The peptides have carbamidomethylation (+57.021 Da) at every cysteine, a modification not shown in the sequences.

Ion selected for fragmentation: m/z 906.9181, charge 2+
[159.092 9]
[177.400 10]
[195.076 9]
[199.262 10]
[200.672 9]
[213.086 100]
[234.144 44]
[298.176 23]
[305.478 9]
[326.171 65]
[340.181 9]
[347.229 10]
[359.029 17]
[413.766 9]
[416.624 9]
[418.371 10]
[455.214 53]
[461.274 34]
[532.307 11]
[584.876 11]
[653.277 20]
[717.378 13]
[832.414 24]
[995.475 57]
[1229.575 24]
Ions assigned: 234.144 (y2 +SK) | 347.229 (y3 +L) | 461.274 (y4 +N) | 532.307 (y5 +A) | 717.378 (y7 +NA) | 832.414 (y8 +D) | 995.475 (y9 +Y) | 1229.575 (y11 +SF) | 213.086 (b2 +[Formyl]-SP) | 326.171 (b3 +I) | 455.214 (b4 +E) | 195.076 (b2-H2O) | 653.277 (b6-H2O) | 298.176 (a3)
Suggested sequence: [Formyl]-SPIEESFYDNAANLSK (confidence 90%)
Modified residues: formylation on the N-terminus | Monoisotopic mass: 1811.8214 Da | Mass error: +0.2 ppm | Share of listed intensity explained: 81% | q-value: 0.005

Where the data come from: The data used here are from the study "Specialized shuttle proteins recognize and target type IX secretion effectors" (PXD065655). The analysed material came from Flavobacterium johnsoniae. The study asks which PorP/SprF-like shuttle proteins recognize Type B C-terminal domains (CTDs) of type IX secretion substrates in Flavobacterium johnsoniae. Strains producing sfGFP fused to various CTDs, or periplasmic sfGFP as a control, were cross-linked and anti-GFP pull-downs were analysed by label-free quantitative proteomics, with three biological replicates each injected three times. Protease used: trypsin. Mass spectrometer used: Q Exactive Plus. Peaks come from MaxQuant's processed lists, in which most multiply charged fragments are given as 1+.